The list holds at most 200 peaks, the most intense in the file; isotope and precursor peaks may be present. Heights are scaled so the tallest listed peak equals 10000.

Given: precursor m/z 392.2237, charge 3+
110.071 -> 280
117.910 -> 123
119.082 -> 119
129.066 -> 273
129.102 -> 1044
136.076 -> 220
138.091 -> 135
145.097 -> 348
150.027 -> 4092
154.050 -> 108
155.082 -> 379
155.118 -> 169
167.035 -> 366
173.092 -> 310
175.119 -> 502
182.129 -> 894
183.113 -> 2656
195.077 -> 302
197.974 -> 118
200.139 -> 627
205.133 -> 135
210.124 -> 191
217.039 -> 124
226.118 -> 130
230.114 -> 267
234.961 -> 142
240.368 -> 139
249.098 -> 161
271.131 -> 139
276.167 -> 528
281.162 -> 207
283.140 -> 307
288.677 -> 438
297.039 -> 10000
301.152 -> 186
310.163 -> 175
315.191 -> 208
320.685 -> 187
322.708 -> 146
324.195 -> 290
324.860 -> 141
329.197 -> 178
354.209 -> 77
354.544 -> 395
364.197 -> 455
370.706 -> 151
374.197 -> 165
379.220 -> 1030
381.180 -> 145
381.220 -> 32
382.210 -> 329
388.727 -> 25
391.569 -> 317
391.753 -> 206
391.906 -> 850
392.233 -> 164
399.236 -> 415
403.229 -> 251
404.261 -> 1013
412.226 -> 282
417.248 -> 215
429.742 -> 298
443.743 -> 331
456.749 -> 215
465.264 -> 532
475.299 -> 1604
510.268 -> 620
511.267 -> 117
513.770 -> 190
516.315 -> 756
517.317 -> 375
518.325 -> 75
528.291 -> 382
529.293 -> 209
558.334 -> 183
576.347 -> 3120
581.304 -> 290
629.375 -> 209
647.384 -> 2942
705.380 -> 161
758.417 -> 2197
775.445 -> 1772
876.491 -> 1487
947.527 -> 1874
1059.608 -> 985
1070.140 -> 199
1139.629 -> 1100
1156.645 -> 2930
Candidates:
1. QVATQATAKTR, 99%
Molecular formula: C48H87N17O17
Theoretical neutral mass: 1173.6466 Da
Precursor mass error: +2.3 ppm
Intensity explained: 39%
Bond coverage: 9 of 10
Precursor neutral mass: 1173.649 Da
Order taken from the database: Q1-V2
Ion assignments: y1 (175.119), a2 (200.139), b2-H2O (210.124), y2 (276.167), b3-H2O (281.162), int. ATQ-H2O (283.140), y5++ (288.677), int. ATQ (301.152), y6-H2O++ (315.191), y6++ (324.195), y7-H2O++ (379.220), b4-H2O (382.210), y3 (404.261), y8-H2O++ (429.742), y9-H2O++ (465.264), y4 (475.299), b5-H2O (510.268), y5-H2O (558.334), y5 (576.347), b6-H2O (581.304), y6-H2O (629.375), y6 (647.384), y7-NH3 (758.417), y7 (775.445), y8 (876.491), y9 (947.527)

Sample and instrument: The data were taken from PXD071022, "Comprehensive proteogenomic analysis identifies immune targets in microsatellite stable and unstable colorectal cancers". Taxon: Homo sapiens. Recorded for this sample: material: primary tumor tissue (colon); clinical group: colorectal adenocarcinoma; extract: HLA class I peptides (W6/32 immunoprecipitation). Protease treatment was omitted before the peptides were measured. Data acquired on Orbitrap Ascend.